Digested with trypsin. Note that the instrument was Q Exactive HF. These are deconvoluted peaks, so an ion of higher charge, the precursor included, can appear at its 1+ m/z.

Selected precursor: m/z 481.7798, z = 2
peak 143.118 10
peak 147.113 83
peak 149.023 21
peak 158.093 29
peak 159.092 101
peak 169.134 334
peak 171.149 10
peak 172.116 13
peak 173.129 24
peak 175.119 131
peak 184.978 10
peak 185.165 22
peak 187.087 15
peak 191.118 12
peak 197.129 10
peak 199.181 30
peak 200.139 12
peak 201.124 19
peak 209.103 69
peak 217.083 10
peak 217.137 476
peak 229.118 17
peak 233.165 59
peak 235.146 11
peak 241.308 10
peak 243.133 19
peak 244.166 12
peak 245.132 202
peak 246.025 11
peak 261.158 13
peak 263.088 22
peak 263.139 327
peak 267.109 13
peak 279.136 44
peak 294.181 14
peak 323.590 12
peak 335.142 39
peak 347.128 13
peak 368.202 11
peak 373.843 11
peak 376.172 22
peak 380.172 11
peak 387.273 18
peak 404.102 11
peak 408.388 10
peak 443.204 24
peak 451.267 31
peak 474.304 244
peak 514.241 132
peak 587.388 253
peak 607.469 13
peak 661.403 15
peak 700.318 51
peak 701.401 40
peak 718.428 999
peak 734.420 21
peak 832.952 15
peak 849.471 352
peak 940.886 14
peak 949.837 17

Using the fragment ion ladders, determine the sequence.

Precursor neutral mass is 961.545 Da (m/z 481.7798, charge state 2+).

From the C-terminus, the y series, with water plus one proton (19.018) as its origin:
y1 175.119: +156.101 = R
y3 387.273: +212.154 = tentatively L/I + V, order unknown
y4 474.304: +87.031 = S
y5 587.388: +113.084 = L/I
y6 718.428: +131.040 = M
y7 849.471: +131.043 = M
Difference between MH+ and the last y ion: 113.08 = L/I

b fragments, read from the N-terminus, starting with one proton (1.007):
b2 245.132: +244.125 = tentatively F + P, or L/I + M, order unknown
b3 376.172: +131.040 = M

Together the steps give LMMLS[212.154 Da]R, with each open stretch written as its mass. Leu and Ile weigh the same, so both are written L.

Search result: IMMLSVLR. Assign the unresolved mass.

The gap of 212.154 is VL, calculated 212.152.
Whole peptide: calculated 961.545 Da, measured 961.545.

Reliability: high, 99%
Ion assignments: 158.09 y1-NH3 | 173.13 int(LS-CO) | 175.12 y1 | 201.12 int(LS) | 217.14 a2 | 245.13 b2 | 263.09 int(MM) | 376.17 b3 | 387.27 y3 | 474.30 y4 | 587.39 y5 | 701.40 y6-NH3 | 718.43 y6 | 849.47 y7